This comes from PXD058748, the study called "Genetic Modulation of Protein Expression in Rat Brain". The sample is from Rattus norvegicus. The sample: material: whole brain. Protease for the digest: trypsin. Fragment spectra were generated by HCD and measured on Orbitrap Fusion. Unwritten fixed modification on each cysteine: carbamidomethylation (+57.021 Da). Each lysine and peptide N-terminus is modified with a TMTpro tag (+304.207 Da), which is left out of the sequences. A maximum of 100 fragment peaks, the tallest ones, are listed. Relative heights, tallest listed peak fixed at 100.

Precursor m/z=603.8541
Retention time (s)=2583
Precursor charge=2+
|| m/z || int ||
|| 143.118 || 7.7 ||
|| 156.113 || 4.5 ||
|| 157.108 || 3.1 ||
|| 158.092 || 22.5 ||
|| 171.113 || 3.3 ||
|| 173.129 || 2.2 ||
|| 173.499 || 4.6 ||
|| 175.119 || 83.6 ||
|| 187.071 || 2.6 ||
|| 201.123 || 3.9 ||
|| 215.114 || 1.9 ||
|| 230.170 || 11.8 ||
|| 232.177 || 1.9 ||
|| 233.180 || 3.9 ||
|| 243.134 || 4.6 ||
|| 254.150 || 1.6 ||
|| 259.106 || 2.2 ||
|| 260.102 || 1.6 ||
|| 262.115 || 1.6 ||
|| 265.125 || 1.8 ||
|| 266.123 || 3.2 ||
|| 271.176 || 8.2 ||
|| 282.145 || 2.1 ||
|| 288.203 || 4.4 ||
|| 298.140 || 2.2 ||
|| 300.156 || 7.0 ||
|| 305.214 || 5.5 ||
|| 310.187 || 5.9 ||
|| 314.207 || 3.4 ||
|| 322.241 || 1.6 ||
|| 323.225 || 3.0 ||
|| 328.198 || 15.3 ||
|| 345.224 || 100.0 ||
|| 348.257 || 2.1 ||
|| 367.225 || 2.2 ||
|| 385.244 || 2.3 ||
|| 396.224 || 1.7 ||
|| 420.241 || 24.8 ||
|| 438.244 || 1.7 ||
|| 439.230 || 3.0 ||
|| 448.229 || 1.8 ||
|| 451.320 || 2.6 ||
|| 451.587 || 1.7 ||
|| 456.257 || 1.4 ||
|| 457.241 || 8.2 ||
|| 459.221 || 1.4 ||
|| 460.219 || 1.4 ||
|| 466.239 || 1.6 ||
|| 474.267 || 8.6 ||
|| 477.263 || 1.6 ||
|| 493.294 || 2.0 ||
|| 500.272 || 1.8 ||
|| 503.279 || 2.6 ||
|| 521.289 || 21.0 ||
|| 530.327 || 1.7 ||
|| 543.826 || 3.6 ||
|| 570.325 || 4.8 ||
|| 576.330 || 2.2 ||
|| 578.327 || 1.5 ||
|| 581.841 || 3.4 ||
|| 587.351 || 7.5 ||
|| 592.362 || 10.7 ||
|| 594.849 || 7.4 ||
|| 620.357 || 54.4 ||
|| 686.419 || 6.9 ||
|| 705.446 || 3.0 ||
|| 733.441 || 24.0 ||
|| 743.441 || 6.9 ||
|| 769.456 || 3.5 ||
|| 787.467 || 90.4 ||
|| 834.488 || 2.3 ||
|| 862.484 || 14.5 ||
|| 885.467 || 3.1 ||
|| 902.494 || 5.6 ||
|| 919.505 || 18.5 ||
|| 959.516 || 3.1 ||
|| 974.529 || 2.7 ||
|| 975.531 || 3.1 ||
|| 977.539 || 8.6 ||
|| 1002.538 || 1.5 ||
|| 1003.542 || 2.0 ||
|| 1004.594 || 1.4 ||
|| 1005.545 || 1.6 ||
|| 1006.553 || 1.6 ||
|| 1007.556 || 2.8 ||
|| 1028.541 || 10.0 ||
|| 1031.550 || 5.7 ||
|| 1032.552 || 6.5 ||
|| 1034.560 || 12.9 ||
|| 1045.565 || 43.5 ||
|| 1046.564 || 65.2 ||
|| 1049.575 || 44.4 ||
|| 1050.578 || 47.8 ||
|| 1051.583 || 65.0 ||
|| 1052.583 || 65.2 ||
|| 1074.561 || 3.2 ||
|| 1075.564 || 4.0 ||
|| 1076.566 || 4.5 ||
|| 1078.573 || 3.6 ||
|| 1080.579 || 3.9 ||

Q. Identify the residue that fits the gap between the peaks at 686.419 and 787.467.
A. The interval measures 101.048 and matches threonine (T), residue mass 101.048.

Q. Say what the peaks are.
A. y1 (175.119), y2 (288.203), y3 (345.224), y4 (474.267), y5 (587.351), y6 (686.419), y7 (787.467), b1 (420.241), b2 (521.289), b3 (620.357), b4 (733.441), b5 (862.484), b6 (919.505), y1-H2O (157.108), y1-NH3 (158.092), y2-NH3 (271.176), y3-NH3 (328.198), y4-H2O (456.257), y4-NH3 (457.241), y5-NH3 (570.325), y7-H2O (769.456), b2-H2O (503.279), a2 (493.294), a3 (592.362), a4 (705.446), a5 (834.488), precursor-H2O++ (594.849), internal GL-CO (143.118), internal GL (171.113), internal TV-CO (173.129), internal EG (187.071), internal TV (201.123), internal IE (243.134), internal IEG-H2O (282.145), internal IEG (300.156), internal TVI (314.207), intact tag (305.214)

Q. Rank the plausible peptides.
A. DTVIEGLR [almost certain]

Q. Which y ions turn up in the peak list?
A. y1, y2, y3, y4, y5, y6 and y7.